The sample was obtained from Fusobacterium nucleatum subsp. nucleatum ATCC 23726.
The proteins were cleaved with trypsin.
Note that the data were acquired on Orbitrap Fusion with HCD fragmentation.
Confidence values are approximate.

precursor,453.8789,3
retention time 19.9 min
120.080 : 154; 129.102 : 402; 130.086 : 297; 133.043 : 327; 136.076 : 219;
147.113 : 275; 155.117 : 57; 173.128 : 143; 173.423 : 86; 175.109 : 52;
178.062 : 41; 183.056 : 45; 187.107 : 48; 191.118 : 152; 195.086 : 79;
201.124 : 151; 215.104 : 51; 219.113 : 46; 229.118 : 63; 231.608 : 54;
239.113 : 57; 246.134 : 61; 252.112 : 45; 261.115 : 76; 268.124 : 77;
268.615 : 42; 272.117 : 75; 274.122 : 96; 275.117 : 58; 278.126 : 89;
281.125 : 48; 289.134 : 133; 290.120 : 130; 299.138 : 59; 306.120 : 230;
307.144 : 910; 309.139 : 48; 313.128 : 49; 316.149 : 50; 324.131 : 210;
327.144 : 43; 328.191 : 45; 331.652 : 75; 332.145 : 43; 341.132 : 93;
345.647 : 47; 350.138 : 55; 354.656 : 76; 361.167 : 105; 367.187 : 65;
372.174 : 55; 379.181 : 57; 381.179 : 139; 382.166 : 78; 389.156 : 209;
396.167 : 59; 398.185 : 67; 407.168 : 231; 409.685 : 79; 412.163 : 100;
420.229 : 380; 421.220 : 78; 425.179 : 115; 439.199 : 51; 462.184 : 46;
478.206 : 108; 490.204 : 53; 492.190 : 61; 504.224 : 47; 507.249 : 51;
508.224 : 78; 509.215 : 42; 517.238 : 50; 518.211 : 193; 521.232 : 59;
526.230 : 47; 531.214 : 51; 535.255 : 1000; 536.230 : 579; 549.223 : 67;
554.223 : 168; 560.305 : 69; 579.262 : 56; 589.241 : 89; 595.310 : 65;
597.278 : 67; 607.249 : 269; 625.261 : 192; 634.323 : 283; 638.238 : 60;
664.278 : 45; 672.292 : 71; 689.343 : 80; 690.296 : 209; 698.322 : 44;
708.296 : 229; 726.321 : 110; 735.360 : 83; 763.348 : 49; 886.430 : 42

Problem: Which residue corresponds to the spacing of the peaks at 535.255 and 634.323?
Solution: Delta = 99.068; match: valine (V) (residue mass 99.068).

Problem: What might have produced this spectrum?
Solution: EGHTEATVDLC[+57.0215]K (firm)

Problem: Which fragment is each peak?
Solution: y1-H2O+ = 129.102 | y1-NH3+ = 130.086 | immonium C(cam) = 133.043 | y1+ = 147.113 | int(TV-CO) = 173.128 | int(VD-CO) = 187.107 | int(GH) = 195.086 | int(TV) = 201.124 | int(VD) = 215.104 | int(DL) = 229.118 | int(HT) = 239.113 | int(LC[+57.0215]) = 274.122 | y2-H2O+ = 289.134 | y2-NH3+ = 290.120 | b3-H2O+ = 306.120 | y2+ = 307.144 | b6++ = 313.128 | int(TVD) = 316.149 | b3+ = 324.131 | b7-H2O++ = 354.656 | b4-H2O+ = 407.168 | y3+ = 420.229 | b4+ = 425.179 | y4-H2O+ = 517.238 | a5+ = 526.230 | y4+ = 535.255 | b5+ = 554.223 | b6-H2O+ = 607.249 | b6+ = 625.261 | y5+ = 634.323 | b7-H2O+ = 708.296

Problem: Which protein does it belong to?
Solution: Riboflavin biosynthesis protein RibBA (ribA, D5RAX5), residues 140 to 151.

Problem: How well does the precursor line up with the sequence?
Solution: m/z (calc) = 453.8785; error = +0.9 ppm.

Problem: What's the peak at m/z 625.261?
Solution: The peak at m/z 625.261 belongs to b6+, i.e. the first 6 residues (EGHTEA), charge 1+.